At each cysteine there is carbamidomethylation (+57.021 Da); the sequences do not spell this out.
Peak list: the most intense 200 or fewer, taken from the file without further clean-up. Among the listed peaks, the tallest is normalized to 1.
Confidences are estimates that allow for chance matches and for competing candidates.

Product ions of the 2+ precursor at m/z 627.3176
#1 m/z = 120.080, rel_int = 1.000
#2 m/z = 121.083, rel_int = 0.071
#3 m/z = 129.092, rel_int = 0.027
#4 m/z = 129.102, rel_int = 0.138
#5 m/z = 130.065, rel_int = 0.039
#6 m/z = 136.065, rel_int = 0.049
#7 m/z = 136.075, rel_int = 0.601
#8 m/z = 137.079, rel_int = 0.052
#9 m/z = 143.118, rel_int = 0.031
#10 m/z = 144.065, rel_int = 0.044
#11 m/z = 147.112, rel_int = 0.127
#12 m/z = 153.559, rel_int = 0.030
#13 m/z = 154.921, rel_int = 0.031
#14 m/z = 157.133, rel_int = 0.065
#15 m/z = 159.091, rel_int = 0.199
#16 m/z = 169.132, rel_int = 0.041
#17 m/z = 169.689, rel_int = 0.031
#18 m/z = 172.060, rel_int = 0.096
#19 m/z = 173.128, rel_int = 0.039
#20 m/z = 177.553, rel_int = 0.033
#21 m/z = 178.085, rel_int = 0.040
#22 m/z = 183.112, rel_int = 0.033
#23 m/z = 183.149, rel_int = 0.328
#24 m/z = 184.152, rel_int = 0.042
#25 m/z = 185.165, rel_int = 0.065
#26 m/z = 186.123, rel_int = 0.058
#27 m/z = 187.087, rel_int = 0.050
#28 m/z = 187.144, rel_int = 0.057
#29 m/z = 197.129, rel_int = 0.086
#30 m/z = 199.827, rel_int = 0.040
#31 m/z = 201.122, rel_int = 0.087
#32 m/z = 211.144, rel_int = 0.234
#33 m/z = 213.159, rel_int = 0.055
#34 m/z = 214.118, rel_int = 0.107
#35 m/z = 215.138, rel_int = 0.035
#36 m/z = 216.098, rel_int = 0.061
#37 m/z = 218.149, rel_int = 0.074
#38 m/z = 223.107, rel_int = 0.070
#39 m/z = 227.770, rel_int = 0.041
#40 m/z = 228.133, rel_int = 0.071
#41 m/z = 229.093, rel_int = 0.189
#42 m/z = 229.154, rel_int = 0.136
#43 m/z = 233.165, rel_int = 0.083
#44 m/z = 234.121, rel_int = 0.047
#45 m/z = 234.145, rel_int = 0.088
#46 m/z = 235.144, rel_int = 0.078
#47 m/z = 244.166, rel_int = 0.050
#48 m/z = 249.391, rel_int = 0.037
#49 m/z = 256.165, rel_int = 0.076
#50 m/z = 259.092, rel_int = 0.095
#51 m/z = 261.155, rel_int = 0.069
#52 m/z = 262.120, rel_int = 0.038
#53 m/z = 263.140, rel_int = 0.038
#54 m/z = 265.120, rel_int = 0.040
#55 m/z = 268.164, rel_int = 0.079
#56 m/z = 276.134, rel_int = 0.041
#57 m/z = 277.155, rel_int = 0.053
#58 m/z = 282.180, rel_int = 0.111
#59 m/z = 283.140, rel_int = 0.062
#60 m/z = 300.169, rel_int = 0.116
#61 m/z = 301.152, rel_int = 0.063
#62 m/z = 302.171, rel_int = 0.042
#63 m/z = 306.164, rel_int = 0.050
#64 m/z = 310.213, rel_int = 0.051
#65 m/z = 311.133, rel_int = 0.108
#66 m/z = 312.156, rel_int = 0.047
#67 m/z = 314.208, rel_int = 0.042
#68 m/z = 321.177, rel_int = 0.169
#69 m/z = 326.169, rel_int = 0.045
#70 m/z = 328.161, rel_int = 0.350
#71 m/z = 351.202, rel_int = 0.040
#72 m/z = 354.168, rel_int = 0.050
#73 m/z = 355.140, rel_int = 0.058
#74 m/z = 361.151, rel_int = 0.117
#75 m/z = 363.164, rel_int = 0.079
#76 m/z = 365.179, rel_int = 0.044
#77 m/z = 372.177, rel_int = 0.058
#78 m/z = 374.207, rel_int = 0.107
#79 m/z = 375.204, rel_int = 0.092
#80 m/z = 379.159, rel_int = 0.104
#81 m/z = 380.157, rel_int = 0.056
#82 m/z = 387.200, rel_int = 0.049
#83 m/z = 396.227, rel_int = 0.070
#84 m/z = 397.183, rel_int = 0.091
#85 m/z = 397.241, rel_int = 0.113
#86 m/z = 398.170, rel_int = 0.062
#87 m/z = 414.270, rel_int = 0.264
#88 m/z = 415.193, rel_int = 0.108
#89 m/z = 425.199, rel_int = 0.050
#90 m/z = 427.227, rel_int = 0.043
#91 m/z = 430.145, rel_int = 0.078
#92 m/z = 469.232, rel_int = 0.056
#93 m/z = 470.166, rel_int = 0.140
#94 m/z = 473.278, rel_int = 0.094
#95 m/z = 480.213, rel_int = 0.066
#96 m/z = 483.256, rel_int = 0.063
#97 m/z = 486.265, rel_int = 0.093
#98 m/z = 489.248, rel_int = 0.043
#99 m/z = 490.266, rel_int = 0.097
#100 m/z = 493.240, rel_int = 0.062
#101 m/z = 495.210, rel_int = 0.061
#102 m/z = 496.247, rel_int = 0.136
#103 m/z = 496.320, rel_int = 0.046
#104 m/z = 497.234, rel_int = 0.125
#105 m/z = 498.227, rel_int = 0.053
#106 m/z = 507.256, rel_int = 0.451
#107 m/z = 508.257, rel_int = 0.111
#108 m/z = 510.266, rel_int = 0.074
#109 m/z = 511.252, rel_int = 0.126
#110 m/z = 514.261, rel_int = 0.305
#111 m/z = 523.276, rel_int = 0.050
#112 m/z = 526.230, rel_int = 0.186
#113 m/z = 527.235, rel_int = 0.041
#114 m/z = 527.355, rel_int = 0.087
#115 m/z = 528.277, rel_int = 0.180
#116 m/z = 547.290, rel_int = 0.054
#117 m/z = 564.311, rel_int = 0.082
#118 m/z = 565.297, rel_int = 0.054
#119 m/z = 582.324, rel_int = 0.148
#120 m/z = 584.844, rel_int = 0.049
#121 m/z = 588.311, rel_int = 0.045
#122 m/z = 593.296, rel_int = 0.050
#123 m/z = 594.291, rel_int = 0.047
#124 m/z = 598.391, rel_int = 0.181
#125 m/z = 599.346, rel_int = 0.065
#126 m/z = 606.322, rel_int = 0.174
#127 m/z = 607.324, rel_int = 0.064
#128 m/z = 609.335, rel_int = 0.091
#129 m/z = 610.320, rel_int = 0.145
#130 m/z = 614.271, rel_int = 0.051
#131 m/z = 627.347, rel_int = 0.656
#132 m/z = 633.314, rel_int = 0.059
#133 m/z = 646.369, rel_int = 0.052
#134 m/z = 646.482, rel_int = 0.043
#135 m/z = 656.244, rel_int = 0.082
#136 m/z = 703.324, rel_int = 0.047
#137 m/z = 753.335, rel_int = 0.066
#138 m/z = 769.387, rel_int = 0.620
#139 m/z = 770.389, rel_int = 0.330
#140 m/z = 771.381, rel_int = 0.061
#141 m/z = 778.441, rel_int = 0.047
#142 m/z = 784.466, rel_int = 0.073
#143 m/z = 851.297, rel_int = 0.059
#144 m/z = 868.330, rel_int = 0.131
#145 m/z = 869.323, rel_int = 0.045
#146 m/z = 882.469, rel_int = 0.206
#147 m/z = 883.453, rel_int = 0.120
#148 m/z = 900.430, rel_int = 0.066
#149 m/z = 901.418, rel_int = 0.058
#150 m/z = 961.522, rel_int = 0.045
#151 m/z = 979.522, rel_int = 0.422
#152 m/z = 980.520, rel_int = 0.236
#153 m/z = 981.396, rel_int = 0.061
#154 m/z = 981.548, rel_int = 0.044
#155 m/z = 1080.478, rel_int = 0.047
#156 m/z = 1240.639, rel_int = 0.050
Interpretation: (pyro)-QGWDWALPVAK
How sure: 0.90
Mods: cyclisation to pyroglutamate on the N-terminus; Molecular formula: C61H84N14O15; Calculated monoisotopic mass: 1252.6241 Da; Mass error: -2.7 ppm; Intensity explained: 11%; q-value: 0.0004; Observed mass: 1252.621 Da; Residues the ladder does not order: Q1-W3, P8-V9
Assignments:
mz,ion
414.27,y4+
882.47,y8-NH3+
159.09,imm. W
598.39,y6+
470.17,b4+
129.10,y1-H2O+
147.11,y1+
397.24,y4-NH3+
201.12,y2-NH3+
527.36,y5+
656.24,b5+
218.15,y2+
784.47,y7+
355.14,b3+
Looks chimeric with: YSQFINFPIYVWSSK (3+), giving y2+ 234.15, y3+ 321.18, b3+ 379.16, y4+ 507.26, b4+ 526.23, y5+ 606.32, y6+ 769.39, y8+ 979.52, y10+ 1240.64

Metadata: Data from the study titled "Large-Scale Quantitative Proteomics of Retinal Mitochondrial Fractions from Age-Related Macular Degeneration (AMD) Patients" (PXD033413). Derived from Homo sapiens. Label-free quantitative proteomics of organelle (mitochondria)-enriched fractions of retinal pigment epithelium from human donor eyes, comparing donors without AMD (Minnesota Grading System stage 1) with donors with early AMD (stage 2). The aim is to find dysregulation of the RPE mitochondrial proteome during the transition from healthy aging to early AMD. Conditions of this sample: material: retinal pigment epithelium, organelle-enriched fraction; clinical group: no AMD (Minnesota Grading System stage 1). The digestion used trypsin. Acquisition instrument: Orbitrap Fusion Lumos.